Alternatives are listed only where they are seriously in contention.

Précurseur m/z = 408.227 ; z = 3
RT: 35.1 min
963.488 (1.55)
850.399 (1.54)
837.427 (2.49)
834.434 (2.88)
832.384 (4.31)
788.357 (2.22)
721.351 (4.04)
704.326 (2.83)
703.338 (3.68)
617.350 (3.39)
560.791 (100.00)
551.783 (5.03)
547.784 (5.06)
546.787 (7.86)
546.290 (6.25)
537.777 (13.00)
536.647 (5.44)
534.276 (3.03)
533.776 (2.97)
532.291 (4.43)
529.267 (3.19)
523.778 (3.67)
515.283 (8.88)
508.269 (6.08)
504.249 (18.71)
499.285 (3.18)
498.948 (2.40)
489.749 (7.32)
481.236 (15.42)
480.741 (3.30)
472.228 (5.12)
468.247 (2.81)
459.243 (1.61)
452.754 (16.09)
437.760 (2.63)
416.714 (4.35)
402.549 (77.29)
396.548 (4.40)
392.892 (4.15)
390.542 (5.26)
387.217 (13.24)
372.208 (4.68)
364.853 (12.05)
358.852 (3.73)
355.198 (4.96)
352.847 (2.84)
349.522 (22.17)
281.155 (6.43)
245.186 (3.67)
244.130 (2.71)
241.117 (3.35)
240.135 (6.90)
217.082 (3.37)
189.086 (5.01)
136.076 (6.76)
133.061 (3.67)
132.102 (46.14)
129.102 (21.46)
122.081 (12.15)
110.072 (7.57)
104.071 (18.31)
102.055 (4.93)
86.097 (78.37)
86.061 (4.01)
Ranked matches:
- KEKGYDKELL (confident, 99%)
Mods: none
Molecular formula: C55H91N13O18
Monoisotopic mass: 1221.6605 Da
Share of listed intensity explained: 46%
Cleavages seen: 6 of 9
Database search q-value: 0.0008
Order taken from the database: E2-K3, G4-Y5, K7-E8
Assigned peaks: 86.097 (imm(L/I)) | 102.055 (imm(E)) | 132.102 (y1) | 136.076 (imm(Y)) | 240.135 (b2-H2O) | 241.117 (b2-NH3) | 244.130 (internal DK) | 245.186 (y2) | 402.549 (prec-NH3^3) | 416.714 (b7-NH3^2) | 480.741 (b8-H2O^2) | 481.236 (b8-NH3^2) | 489.749 (b8^2) | 537.777 (b9-NH3^2) | 546.290 (b9^2) | 546.787 (b9^2+i) | 547.784 (y9^2) | 617.350 (y5) | 703.338 (b6-H2O) | 704.326 (b6-NH3) | 721.351 (b6) | 837.427 (y7)

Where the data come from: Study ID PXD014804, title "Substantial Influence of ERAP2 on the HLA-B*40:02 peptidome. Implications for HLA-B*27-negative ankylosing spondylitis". Species sampled: Homo sapiens. Sample details: strain: HMy2.C1R transfected with HLA-B*40:02; material: B lymphoblastoid cells; extract: HLA class I-bound peptides (W6/32 immunoaffinity, acid elution). Protease: none. MS/MS on Q Exactive, fragmentation by HCD.